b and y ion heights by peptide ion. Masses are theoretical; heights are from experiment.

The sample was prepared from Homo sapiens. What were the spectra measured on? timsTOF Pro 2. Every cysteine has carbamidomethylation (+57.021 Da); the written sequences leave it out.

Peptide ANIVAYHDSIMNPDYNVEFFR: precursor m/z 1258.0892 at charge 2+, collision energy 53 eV
469.277	999	b5
632.340	764	b6
697.367	530	y5
769.399	836	b7
811.410	642	y6
884.426	530	b8
971.458	398	b9
974.473	214	y7
1084.542	734	b10
1186.553	591	y9
1300.596	581	y10
1329.626	235	b12
1431.636	928	y11

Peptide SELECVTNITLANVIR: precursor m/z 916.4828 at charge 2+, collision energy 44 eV
217.082	524	b2
288.203	287	y2
330.166	385	b3
387.271	511	y3
459.209	390	b4
501.314	730	y4
572.352	609	y5
619.239	197	b5
685.436	591	y6
718.308	748	b6
786.483	999	y7
819.355	417	b7
899.567	220	y8
933.398	94	b8
1013.610	287	y9
1046.482	452	b9
1114.658	659	y10
1147.530	179	b10
1213.726	470	y11
1373.757	246	y12

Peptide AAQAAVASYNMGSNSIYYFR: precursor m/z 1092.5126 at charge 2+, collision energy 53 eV
342.177	865	b4
413.214	80	b5
583.320	999	b7
848.430	178	y6
947.458	571	b10
1106.526	669	y9
1351.610	80	y11
1601.705	999	y13
1672.742	348	y14

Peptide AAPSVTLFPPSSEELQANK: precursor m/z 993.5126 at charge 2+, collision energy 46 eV
332.193	335	y3
426.235	416	b5
460.251	261	y4
527.282	627	b6
573.336	515	y5
640.366	565	b7
702.378	472	y6
787.435	906	b8
831.421	602	y7
884.488	285	b9
918.453	310	y8
1005.485	335	y9
1102.537	143	y10
1199.590	999	y11
1346.659	744	y12
1560.790	242	y14

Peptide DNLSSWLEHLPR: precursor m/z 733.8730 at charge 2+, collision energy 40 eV
230.077	677	b2
272.172	612	y2
343.161	400	b3
385.256	947	y3
430.193	670	b4
522.315	606	y4
651.357	999	y5
703.305	735	b6
764.441	567	y6
816.389	200	b7
945.431	496	b8
950.521	941	y7
1037.553	902	y8
1082.490	348	b9
1124.585	896	y9
1195.574	168	b10
1237.669	354	y10

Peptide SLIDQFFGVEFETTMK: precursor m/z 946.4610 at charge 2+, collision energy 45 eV
278.153	224	y2
314.207	628	b3
379.201	247	y3
429.234	368	b4
480.249	261	y4
557.293	591	b5
609.291	267	y5
704.361	882	b6
756.360	334	y6
851.430	237	b7
885.402	668	y7
908.451	421	b8
984.471	194	y8
1007.520	244	b9
1041.492	999	y9
1136.562	94	b10
1188.561	448	y10
1283.631	67	b11
1335.629	297	y11
1412.673	117	b12
1463.688	220	y12
1578.714	247	y13
1614.769	164	b14
1691.799	194	y14

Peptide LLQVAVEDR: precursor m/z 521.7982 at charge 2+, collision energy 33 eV
419.188	999	y3
454.302	416	b4
518.257	701	y4
525.340	658	b5
589.294	869	y5
929.505	974	y8